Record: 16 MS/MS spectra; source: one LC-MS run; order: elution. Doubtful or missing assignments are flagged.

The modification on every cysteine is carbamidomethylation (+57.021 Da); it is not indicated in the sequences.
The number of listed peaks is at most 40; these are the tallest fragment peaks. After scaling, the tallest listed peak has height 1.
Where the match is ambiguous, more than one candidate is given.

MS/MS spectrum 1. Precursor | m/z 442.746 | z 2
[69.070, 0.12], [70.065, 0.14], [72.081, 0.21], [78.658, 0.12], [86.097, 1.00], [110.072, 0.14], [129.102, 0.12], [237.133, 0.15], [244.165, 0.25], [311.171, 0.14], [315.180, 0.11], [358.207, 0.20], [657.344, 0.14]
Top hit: INEGLNPK
Confidence: probable
Mods: none
Explained intensity: 65%
Protein match: Phospho-N-acetylmuramoyl-pentapeptide-transferase (mraY, P0CB59)
Residues: 105-112
Order not shown by the fragments: I1-N2, E3-L5, P7-K8
Ions assigned: 244.165 (y2), 358.207 (y3), 657.344 (y6), 129.102 (y1-18), 70.065 (imm P), 86.097 (imm L/I)

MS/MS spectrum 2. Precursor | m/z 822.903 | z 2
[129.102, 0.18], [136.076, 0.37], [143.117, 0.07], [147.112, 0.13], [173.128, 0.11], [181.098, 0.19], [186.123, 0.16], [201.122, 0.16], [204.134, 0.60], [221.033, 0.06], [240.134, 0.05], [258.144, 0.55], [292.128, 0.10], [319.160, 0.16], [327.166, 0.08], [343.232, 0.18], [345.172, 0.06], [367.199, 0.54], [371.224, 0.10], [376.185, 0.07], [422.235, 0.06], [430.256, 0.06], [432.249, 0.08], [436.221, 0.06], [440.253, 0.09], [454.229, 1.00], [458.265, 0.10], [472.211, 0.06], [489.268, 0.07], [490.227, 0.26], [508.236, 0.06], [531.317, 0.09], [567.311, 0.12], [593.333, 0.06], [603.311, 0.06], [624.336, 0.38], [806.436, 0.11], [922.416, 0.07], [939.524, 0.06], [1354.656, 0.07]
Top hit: YQGGDNAGHTIVIDGK
Confidence: probable
Mods: none
Explained intensity: 28%
Protein match: Adenylosuccinate synthetase (purA, P65887)
Residues: 33-48
Order not shown by the fragments: Y1-Q2, G3-A7, G8-I11
Ions assigned: 147.112 (y1), 204.134 (y2), 319.160 (y3), 432.249 (y4), 531.317 (y5), 939.524 (y9), 292.128 (b2), 129.102 (y1-18), 186.123 (y2-18), 136.076 (imm Y)

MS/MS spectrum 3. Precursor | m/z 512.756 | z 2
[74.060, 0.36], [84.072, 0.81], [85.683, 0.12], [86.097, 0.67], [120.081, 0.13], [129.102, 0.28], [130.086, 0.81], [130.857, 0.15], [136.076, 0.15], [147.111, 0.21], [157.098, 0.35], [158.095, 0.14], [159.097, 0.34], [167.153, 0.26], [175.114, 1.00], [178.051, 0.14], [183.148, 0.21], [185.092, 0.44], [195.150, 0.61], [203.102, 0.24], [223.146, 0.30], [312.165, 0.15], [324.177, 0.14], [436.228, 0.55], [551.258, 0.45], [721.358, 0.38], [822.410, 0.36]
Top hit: TTTGLDFNR
Confidence: secure
Mods: none
Explained intensity: 38%
Protein match: DNA repair protein RadA (radA, Q8DRP0)
Residues: 289-297
Order not shown by the fragments: G4-L5, F7-R9
Ions assigned: 436.228 (y3), 551.258 (y4), 721.358 (y6), 822.410 (y7), 203.102 (b2), 158.095 (y1-17), 185.092 (b2-18), 74.060 (a1), 86.097 (imm L/I), 120.081 (imm F)

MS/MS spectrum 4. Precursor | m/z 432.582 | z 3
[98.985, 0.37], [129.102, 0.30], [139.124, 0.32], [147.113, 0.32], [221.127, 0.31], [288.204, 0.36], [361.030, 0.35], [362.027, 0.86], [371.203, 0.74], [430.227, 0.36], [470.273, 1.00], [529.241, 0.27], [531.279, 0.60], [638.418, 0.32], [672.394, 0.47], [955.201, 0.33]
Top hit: RVDVPVVTGPEK
Confidence: probable
Mods: none
Explained intensity: 46%
Protein match: Signal recognition particle receptor FtsY (ftsY, A0A0H2UQF6)
Residues: 278-289
Order not shown by the fragments: R1-D3, P5-V7, G9-E11
Ions assigned: 147.113 (y1), 430.227 (y4), 531.279 (y5), 371.203 (b3), 470.273 (b4), 129.102 (y1-18)

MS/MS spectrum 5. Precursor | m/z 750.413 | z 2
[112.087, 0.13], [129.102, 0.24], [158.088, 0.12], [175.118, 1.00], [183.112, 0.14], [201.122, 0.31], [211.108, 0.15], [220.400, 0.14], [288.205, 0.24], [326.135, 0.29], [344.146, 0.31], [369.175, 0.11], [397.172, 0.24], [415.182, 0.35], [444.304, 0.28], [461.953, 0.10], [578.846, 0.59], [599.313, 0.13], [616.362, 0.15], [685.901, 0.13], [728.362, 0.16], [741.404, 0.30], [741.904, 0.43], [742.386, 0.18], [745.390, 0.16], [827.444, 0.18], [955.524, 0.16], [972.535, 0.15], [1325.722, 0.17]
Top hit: EVDAIKVEGDLRR
Confidence: secure
Mods: none
Explained intensity: 78%
Protein match: Small ribosomal subunit protein uS13 (rpsM, P66392)
Residues: 59-71
Order not shown by the fragments: V2-D3, I5-V7, G9-D10, L11-R12
Ions assigned: 175.118 (y1), 444.304 (y3), 616.362 (y5), 745.390 (y6), 578.846 (y10^2+), 685.901 (y12^2+), 344.146 (b3), 415.182 (b4), 1325.722 (b12), 728.362 (y6-17), 827.444 (y7-17), 955.524 (y8-17), 211.108 (b2-18), 326.135 (b3-18), 397.172 (b4-18), 201.122 (a2), 741.404 (parent-18^2+), 741.904 (parent-17^2+), 112.087 (imm R-17)

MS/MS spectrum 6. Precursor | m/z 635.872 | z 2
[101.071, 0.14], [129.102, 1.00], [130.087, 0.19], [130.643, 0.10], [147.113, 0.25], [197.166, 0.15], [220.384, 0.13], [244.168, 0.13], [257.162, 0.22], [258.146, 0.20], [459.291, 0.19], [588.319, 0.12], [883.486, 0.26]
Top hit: KIQEALEALQK
Confidence: probable
Mods: none
Explained intensity: 80%
Protein match: Riboflavin biosynthesis protein RibBA (ribAB, A0A0H2UN41)
Residues: 5-15
Order not shown by the fragments: K1-E7, L9-Q10
Ions assigned: 147.113 (y1), 459.291 (y4), 883.486 (b8), 129.102 (y1-18), 130.087 (y1-17), 257.162 (y2-18), 258.146 (y2-17), 101.071 (imm Q)

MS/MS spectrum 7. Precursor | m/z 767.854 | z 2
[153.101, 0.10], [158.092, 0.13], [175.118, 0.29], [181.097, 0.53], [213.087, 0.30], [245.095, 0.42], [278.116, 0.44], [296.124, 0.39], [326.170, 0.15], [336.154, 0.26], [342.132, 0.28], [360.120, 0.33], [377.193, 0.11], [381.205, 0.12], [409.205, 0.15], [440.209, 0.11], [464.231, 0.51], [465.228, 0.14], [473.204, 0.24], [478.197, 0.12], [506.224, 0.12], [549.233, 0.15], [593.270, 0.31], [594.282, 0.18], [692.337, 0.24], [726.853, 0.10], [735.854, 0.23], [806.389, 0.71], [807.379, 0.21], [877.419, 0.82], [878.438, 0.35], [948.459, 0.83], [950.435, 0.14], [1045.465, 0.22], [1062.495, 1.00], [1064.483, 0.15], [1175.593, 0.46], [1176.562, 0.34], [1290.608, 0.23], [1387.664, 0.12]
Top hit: M[Oxidation]PDLNAANVESAMR
Confidence: secure
Mods: oxidation on M1
Explained intensity: 75%
Protein match: Large ribosomal subunit protein uL11 (rplK, Q97RZ6)
Residues: 113-126
Order not shown by the fragments: A12-M13
Ions assigned: 175.118 (y1), 377.193 (y3), 464.231 (y4), 593.270 (y5), 692.337 (y6), 806.389 (y7), 877.419 (y8), 948.459 (y9), 1062.495 (y10), 1175.593 (y11), 1290.608 (y12), 1387.664 (y13), 245.095 (b2), 360.120 (b3), 473.204 (b4), 158.092 (y1-17), 1045.465 (y10-17), 181.097 (b2-64), 296.124 (b3-64), 409.205 (b4-64), 878.438 (b9-64), 735.854 (parent-64^2+), 213.087 (internal-PD), 326.170 (internal-PDL)

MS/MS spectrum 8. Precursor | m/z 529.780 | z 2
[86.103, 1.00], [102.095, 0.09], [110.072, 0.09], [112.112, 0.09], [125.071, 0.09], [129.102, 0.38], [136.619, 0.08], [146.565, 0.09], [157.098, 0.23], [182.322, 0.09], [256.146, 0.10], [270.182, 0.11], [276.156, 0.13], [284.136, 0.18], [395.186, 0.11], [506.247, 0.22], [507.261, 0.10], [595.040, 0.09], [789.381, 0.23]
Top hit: GVLPWTEEK
Confidence: secure
Mods: none
Explained intensity: 37%
Protein match: Iron-compound ABC transporter, iron compound-binding protein (SP_1032, A0A0H2UPT5)
Residues: 91-99
Order not shown by the fragments: G1-V2, P4-W5, T6-E7, E8-K9
Ions assigned: 276.156 (y2), 506.247 (y4), 789.381 (y6), 157.098 (b2), 270.182 (b3), 129.102 (a2)

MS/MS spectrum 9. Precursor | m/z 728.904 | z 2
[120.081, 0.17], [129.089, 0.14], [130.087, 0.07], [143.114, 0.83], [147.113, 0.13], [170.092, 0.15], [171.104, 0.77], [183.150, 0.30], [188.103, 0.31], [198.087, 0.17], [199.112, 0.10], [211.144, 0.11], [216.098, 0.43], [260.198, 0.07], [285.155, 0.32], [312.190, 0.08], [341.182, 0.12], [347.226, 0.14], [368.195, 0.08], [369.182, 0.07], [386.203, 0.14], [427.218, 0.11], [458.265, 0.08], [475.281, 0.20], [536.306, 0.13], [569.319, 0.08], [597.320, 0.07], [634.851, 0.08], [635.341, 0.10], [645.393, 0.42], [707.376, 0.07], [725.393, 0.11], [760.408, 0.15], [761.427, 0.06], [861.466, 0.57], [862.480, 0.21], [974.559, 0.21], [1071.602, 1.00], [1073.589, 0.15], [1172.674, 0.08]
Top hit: AVNTPITDGLQSLK
Confidence: secure
Mods: none
Explained intensity: 65%
Protein match: Penicillin-binding protein 1A (ponA, Q04707)
Residues: 250-263
Order not shown by the fragments: A1-N3, G9-L10
Ions assigned: 147.113 (y1), 260.198 (y2), 347.226 (y3), 475.281 (y4), 645.393 (y6), 760.408 (y7), 861.466 (y8), 974.559 (y9), 1071.602 (y10), 536.306 (y10^2+), 1172.674 (y11), 285.155 (b3), 386.203 (b4), 130.087 (y1-17), 458.265 (y4-17), 634.851 (y12-18^2+), 635.341 (y12-17^2+), 368.195 (b4-18), 369.182 (b4-17), 183.150 (internal-PI-28), 188.103 (internal-NT-28), 198.087 (internal-NT-18), 211.144 (internal-PI), 216.098 (internal-NT), 312.190 (internal-TPI), 427.218 (internal-PITD), 597.320 (internal-PITDGL)

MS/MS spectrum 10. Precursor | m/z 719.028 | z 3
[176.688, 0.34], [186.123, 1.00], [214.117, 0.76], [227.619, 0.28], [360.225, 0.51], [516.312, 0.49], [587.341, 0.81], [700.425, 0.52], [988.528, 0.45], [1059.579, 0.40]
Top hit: NVASVTFADNESGYLAGVAAAK
Confidence: uncertain
Ions assigned: 360.225 (y4), 516.312 (y6), 587.341 (y7), 700.425 (y8), 214.117 (b2), 186.123 (a2)

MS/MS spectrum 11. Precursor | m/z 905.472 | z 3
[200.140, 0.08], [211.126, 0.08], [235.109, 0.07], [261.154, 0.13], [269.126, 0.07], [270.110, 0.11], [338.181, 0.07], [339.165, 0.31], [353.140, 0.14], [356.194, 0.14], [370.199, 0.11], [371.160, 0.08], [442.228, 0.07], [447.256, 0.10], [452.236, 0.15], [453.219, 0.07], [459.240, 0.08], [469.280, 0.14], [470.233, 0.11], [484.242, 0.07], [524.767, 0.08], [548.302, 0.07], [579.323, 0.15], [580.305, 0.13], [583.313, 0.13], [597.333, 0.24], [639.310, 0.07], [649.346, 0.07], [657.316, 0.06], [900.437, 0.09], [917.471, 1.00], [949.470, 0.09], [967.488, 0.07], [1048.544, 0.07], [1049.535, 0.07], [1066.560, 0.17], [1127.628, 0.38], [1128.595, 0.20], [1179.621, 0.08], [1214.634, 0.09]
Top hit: QVQLQPGDTVIFSSSPIPGNTTSVNK
Confidence: probable
Mods: none
Explained intensity: 67%
Protein match: Ribonuclease J (rnj, A0A0H2UN05)
Residues: 319-344
Order not shown by the fragments: Q1-Q3, P6-T9, F12-S14, S15-I17, P18-N20, S23-V24, N25-K26
Ions assigned: 261.154 (y2), 447.256 (y4), 548.302 (y5), 649.346 (y6), 917.471 (y9), 459.240 (y9^2+), 1214.634 (y12), 356.194 (b3), 469.280 (b4), 597.333 (b5), 967.488 (b9), 1066.560 (b10), 1179.621 (b11), 900.437 (y9-17), 338.181 (b3-18), 339.165 (b3-17), 579.323 (b5-18), 580.305 (b5-17), 949.470 (b9-18), 1048.544 (b10-18), 1049.535 (b10-17), 200.140 (a2), 235.109 (internal-FS), 269.126 (internal-PGN), 270.110 (internal-PGD)

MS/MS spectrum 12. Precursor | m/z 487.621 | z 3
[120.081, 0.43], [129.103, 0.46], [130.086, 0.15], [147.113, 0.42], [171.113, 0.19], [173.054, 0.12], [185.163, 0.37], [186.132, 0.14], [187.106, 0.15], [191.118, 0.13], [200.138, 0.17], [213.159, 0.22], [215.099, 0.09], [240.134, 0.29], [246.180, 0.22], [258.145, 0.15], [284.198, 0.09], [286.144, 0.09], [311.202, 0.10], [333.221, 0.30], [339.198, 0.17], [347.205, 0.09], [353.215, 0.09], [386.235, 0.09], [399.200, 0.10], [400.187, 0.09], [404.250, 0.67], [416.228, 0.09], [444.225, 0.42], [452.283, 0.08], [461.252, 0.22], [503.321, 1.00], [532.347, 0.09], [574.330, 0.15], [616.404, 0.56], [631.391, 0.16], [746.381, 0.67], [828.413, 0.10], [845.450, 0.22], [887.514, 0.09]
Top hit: KFANIGDVIVASVK
Confidence: secure
Mods: none
Explained intensity: 80%
Protein match: Large ribosomal subunit protein uL14 (rplN, P0A473)
Residues: 31-44
Order not shown by the fragments: K1-A3, G6-D7, A11-S12
Ions assigned: 147.113 (y1), 246.180 (y2), 404.250 (y4), 503.321 (y5), 616.404 (y6), 887.514 (y9), 347.205 (b3), 461.252 (b4), 574.330 (b5), 746.381 (b7), 845.450 (b8), 129.103 (y1-18), 130.086 (y1-17), 386.235 (y4-18), 444.225 (b4-17), 828.413 (b8-17), 171.113 (internal-IG), 173.054 (internal-GD), 185.163 (internal-VI-28), 187.106 (internal-SV), 213.159 (internal-VI), 240.134 (internal-VAS-18), 258.145 (internal-VAS), 284.198 (internal-IVA), 120.081 (imm F)

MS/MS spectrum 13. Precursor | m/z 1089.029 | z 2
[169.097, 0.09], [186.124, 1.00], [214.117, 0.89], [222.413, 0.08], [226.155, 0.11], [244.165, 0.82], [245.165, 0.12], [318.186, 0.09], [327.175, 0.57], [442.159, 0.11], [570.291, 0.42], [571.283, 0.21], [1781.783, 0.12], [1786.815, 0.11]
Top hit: NVIAGDYDTSFLM[Oxidation]ETFLPK
Confidence: uncertain
Ions assigned: 244.165 (y2), 214.117 (b2), 570.291 (b6), 226.155 (y2-18), 186.124 (a2)

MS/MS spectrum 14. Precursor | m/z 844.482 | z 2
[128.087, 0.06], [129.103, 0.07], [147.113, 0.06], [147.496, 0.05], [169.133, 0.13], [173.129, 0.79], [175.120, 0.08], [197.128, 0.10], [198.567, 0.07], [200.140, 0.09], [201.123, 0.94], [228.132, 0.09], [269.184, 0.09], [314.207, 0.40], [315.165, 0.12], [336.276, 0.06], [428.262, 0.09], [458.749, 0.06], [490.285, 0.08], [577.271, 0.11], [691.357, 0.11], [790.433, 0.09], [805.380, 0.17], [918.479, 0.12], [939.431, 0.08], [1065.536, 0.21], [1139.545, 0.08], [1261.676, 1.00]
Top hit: TVLLPVFQVQMVASR
Confidence: secure
Mods: none
Explained intensity: 74%
Protein match: Membrane protein insertase YidC 2 (yidC2, Q97NI6)
Residues: 71-85
Order not shown by the fragments: T1-V2, P5-V6, Q10-S14
Ions assigned: 175.120 (y1), 691.357 (y6), 790.433 (y7), 918.479 (y8), 1065.536 (y9), 1261.676 (y11), 201.123 (b2), 314.207 (b3), 173.129 (a2), 169.133 (internal-PV-28), 197.128 (internal-PV)

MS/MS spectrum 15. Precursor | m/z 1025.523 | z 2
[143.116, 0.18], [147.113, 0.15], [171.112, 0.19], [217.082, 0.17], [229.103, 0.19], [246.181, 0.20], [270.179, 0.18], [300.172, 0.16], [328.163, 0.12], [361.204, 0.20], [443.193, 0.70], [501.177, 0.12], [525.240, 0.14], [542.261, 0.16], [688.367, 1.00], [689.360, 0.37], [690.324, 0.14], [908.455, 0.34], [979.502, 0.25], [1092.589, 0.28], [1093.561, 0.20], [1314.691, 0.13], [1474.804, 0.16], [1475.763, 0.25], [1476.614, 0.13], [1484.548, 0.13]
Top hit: GLVESMANGVLAGYPMVDVK
Confidence: probable
Mods: none
Explained intensity: 64%
Protein match: Elongation factor G (fusA, P64022)
Residues: 543-562
Order not shown by the fragments: G1-L2, E4-V10, G13-Y14, P15-V17
Ions assigned: 147.113 (y1), 246.181 (y2), 361.204 (y3), 688.367 (y6), 908.455 (y8), 979.502 (y9), 1092.589 (y10), 171.112 (b2), 270.179 (b3), 143.116 (a2), 217.082 (internal-ES), 443.193 (internal-PMVD), 542.261 (internal-PMVDV)

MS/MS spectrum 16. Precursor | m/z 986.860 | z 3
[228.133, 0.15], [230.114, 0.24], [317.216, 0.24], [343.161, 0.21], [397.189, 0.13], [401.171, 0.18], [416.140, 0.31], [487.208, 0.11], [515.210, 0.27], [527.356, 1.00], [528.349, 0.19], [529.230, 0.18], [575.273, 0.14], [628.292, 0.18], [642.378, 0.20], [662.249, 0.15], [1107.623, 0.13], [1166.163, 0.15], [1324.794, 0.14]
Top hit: INDADVIITYGDDKTLEALQKDPLLGK
Confidence: uncertain
Lower-ranked matches: INDADVIITYGDDKTIEALQKDPLLGK - uncertain
These differ only by I and L, which have the same mass.
Ions assigned (best match): 317.216 (y3), 527.356 (y5), 642.378 (y6), 1324.794 (y12), 1166.163 (y21^2+), 228.133 (b2), 343.161 (b3), 529.230 (b5), 628.292 (b6), 416.140 (internal-NDAD)

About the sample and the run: The material is from Streptococcus pneumoniae TIGR4. Conditions of this sample: strain: TIGR4; material: purified 70S ribosome; extract: in-gel trypsin digest, three gel slices. Protease for the digest: trypsin. Acquired on Q Exactive HF.